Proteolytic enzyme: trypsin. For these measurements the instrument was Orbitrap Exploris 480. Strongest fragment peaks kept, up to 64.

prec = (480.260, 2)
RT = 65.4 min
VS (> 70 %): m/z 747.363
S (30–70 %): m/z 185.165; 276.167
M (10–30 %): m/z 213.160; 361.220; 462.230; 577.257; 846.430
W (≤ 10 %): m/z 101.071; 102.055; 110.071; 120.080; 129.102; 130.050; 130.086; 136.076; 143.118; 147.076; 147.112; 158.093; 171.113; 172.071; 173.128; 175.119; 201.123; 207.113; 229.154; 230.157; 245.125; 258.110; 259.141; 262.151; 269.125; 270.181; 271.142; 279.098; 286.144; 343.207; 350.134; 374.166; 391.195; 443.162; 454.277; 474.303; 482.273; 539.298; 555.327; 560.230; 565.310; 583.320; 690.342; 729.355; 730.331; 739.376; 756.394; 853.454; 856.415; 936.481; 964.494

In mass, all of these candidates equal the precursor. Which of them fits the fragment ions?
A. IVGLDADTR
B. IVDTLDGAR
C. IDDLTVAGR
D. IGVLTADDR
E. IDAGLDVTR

A

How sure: 0.99
Assignments: y1 +R = 175.119; y2 +T = 276.167; y3 +D = 391.195; y4 +A = 462.230; y5 +D = 577.257; y6 +L = 690.342; y7 +G = 747.363; y8 +V = 846.430; b2 +IV = 213.160; b3 +G = 270.181; y1-NH3 = 158.093; y2-NH3 = 259.141; y3-NH3 = 374.166; y5-NH3 = 560.230; y7-H2O = 729.355; y7-NH3 = 730.331; a2 = 185.165; internal GL-CO = 143.118; internal GL = 171.113